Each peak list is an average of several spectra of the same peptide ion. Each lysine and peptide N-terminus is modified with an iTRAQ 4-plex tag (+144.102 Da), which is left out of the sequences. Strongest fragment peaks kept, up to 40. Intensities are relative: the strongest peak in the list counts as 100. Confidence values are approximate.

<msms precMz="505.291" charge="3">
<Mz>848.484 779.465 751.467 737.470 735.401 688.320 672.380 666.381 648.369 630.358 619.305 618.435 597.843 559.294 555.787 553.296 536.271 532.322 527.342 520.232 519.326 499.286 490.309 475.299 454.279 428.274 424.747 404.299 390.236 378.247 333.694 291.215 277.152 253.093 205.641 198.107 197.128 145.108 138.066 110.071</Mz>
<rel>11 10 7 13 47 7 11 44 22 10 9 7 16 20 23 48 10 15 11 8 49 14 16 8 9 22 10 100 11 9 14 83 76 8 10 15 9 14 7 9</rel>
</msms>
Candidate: RHDLLSEDLK (99%)
Molecular formula: C60[13C]6H112N18[15N]2O20
Monoisotopic mass: 1512.8504 Da
Share of listed intensity explained: 74%
Bond coverage: 7 of 9
Annotation:
110.071: Imm-H
145.108: tag ion
253.093: internal HD
277.152: b3++
291.215: y1
333.694: b4++
390.236: b5++
404.299: y2
424.747: y6++
499.286: p-H2O+++
519.326: y3
536.271: b3-NH3
553.296: b3
555.787: b8++
630.358: y4-H2O
648.369: y4
666.381: b4
735.401: y5
751.467: a5
779.465: b5
848.484: y6

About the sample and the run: Taxonomy: Plasmodium falciparum. Frag. method: HCD.